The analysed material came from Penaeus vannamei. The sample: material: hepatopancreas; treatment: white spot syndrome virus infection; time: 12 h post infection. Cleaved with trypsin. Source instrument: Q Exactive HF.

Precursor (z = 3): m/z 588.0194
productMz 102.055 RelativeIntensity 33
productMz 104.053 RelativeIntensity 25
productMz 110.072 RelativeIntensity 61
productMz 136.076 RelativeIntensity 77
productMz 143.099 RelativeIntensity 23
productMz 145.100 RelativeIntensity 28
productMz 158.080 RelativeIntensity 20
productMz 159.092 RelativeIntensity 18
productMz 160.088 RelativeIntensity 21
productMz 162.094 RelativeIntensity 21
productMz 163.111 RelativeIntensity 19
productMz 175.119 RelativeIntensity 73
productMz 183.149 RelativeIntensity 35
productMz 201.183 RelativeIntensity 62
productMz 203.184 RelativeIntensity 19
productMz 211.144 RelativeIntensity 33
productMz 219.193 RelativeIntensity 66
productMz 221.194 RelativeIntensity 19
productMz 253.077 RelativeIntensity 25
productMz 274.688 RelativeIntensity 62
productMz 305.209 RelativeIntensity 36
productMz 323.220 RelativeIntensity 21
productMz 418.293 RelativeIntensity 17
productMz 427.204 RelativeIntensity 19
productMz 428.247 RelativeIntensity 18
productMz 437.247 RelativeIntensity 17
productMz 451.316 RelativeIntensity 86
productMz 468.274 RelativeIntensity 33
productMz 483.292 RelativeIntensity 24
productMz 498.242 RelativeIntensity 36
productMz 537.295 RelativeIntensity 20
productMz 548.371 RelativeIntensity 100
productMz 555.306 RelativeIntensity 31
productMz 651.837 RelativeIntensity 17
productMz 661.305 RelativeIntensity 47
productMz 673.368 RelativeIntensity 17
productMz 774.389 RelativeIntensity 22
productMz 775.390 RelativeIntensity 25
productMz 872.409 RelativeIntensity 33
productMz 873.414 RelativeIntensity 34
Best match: IPLPDHISIVEPK[iTRAQ8plex]
Probability correct: 60%
Ions assigned: {"451.32": "y1", "548.37": "y2", "274.69": "y2²⁺", "211.14": "b2", "673.37": "b6", "437.25": "b8²⁺", "183.15": "a2", "102.06": "imm E", "110.07": "imm H"}